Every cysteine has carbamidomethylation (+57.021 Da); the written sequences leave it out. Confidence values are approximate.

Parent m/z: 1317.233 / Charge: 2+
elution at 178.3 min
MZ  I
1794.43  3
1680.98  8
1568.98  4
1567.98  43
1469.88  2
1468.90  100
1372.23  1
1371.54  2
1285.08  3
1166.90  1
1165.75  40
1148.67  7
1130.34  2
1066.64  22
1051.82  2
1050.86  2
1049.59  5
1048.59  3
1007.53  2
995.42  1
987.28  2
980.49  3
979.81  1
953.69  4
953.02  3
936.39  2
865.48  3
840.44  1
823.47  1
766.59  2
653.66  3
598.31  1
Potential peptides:
1. NADPAELELIVPSPAFILVAESLPK 90%
Modifications: none; Formula: C122H197N27O37; Theoretical neutral mass: 2632.4364 Da; Matched intensity: 87%; Bond coverage: 6 of 24; Protein match: Collagen alpha-3(VI) chain (COL6A3, E1BB91); Protein's organism: Bos taurus; Neutral mass: 2632.451 Da; Order not shown by the fragments: N1-E6, L7-E8, P12-S13, P14-K25
Annotation: 1468.90 -> y14 | 1567.98 -> y15 | 1165.75 -> b11 | 1066.64 -> b10 | 1680.98 -> y16 | 1148.67 -> b11-NH3 | 1049.59 -> b10-NH3 | 1568.98 -> y15 isotope | 1285.08 -> y12 | 1048.59 -> b10-H2O | 1469.88 -> y14 isotope | 840.44 -> b8 | 1166.90 -> b11 isotope | 823.47 -> b8-NH3 | 598.31 -> b6

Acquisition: The sample was sourced from Bos taurus. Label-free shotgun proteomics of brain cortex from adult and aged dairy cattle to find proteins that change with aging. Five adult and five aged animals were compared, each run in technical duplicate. For digestion, trypsin was used. MS instrument: LTQ Orbitrap | fragmentation: CID. Fragment m/z values are accurate only to about 0.5.